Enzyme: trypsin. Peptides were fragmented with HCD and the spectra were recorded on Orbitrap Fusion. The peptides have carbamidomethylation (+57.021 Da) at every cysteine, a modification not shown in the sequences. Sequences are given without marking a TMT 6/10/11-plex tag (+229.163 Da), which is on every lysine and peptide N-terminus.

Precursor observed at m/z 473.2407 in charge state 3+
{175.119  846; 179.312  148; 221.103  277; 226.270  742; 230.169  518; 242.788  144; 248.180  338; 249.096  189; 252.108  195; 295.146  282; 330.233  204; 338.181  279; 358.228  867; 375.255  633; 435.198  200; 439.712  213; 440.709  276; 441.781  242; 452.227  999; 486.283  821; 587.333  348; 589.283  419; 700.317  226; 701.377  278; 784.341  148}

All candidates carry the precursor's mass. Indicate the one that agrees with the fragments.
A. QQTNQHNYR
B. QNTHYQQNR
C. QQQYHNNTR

The answer is A, QQTNQHNYR.

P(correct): 0.99
What each peak is:
ion	m/z
y1	175.119
intact tag	230.169
HN internal	252.108
y4++	295.146
a1	330.233
y2	338.181
b1	358.228
y3-NH3	435.198
y3	452.227
b2	486.283
b3	587.333
y4	589.283
y5-NH3	700.317
b4	701.377